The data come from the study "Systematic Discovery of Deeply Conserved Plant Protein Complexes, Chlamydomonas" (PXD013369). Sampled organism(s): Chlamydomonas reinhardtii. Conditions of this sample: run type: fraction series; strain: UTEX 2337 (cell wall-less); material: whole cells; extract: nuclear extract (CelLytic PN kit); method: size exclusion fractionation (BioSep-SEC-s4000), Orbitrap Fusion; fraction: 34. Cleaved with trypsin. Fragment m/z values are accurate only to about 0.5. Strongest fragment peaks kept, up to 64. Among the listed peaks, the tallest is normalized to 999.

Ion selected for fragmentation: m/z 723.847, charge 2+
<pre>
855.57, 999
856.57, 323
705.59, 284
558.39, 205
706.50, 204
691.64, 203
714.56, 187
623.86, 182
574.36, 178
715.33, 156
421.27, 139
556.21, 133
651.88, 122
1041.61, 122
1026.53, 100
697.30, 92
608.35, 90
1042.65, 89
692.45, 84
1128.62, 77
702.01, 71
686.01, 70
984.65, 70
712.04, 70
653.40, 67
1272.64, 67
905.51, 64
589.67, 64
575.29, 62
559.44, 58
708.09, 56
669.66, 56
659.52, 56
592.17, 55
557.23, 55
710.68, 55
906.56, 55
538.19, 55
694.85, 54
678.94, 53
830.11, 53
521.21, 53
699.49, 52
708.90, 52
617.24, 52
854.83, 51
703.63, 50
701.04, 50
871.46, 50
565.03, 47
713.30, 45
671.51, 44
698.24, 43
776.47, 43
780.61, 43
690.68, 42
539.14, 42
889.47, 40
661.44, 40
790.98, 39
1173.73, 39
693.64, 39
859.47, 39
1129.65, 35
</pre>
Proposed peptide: GSSSSGEPSIHFVR [99%]
Monoisotopic mass: 1445.6899 Da | Intensity explained: 48% | Bond coverage: 11 of 13 | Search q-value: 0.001 | Precursor neutral mass: 1445.679 Da | Residues the ladder does not order: G1-S2, P8-S9
Peak annotations: 421.27 (y3) | 558.39 (y4) | 559.44 (y4 isotope) | 574.36 (b7-H2O) | 575.29 (b7-H2O isotope) | 608.35 (y11^2) | 651.88 (y12^2) | 653.40 (y5-H2O) | 671.51 (y5) | 776.47 (b9) | 855.57 (y7) | 856.57 (y7 isotope) | 871.46 (b10-H2O) | 889.47 (b10) | 984.65 (y8) | 1026.53 (b11) | 1041.61 (y9) | 1042.65 (y9 isotope) | 1128.62 (y10) | 1129.65 (y10 isotope) | 1173.73 (b12) | 1272.64 (b13)